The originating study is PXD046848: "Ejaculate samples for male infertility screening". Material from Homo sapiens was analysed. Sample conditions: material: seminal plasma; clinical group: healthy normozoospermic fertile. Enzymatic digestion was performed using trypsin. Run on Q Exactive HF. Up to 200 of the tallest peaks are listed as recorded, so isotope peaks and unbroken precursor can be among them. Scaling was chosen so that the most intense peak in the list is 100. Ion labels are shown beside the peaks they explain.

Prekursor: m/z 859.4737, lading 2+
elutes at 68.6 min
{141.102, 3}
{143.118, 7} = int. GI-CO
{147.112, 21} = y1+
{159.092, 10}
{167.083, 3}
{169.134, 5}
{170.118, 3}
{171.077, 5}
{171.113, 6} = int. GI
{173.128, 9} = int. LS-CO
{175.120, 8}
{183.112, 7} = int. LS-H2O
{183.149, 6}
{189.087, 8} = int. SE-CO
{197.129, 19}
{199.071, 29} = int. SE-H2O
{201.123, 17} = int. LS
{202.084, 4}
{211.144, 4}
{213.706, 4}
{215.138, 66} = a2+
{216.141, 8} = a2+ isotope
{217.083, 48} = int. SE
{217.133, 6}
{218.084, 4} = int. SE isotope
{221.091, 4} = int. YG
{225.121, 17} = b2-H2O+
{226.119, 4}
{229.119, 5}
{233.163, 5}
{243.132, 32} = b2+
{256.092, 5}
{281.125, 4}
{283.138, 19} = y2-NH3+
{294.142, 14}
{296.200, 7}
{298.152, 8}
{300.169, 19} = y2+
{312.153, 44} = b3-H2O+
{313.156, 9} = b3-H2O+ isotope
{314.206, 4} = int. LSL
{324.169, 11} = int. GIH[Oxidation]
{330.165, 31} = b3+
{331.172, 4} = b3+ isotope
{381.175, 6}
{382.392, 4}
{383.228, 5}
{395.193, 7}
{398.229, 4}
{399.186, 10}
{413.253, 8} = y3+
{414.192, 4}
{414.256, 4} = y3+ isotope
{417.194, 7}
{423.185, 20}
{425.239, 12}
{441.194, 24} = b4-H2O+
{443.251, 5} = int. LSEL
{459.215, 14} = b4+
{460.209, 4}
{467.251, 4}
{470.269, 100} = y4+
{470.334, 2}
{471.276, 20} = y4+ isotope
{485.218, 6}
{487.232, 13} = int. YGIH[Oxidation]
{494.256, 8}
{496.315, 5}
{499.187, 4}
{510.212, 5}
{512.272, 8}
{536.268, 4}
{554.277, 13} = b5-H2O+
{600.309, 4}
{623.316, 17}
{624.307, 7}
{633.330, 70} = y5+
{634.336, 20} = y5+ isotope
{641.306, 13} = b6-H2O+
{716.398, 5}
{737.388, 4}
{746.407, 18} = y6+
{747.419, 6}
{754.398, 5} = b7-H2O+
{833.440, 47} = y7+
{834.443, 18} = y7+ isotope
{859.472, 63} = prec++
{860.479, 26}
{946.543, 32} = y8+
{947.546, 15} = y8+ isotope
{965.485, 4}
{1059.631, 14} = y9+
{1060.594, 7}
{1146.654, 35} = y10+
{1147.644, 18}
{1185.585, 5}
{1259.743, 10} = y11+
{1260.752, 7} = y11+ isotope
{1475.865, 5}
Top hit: ELSELSLLSLYGIH[Oxidation]K [moderate]